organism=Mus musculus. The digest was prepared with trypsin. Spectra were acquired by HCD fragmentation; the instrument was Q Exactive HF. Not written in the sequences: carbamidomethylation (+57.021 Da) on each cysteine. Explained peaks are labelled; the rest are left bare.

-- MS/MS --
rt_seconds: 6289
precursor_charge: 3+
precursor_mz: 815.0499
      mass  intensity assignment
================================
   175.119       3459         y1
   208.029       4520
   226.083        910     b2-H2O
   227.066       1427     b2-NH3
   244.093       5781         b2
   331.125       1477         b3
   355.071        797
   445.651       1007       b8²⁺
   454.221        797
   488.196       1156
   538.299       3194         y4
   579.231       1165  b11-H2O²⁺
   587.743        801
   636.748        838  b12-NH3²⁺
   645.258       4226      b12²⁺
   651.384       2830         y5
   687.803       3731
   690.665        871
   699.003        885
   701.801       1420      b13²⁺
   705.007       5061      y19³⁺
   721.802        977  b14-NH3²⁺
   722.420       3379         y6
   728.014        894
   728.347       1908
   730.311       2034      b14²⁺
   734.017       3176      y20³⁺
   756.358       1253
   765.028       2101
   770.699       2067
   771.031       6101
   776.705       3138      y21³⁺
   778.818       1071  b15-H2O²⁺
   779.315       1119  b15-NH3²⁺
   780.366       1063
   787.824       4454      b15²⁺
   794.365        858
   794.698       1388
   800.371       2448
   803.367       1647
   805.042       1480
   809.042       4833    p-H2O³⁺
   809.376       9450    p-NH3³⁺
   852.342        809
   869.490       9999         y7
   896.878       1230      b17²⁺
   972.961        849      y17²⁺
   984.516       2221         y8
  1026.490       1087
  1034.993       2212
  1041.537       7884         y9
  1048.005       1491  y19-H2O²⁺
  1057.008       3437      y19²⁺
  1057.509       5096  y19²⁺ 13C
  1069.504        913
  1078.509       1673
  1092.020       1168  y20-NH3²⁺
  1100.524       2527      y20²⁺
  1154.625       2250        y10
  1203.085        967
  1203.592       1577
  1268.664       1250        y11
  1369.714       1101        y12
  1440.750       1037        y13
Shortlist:
  DQSPASHEIATNLGDFAISLYR, carrying a potassium ion in place of a proton (+37.956 Da) at an undetermined site	90%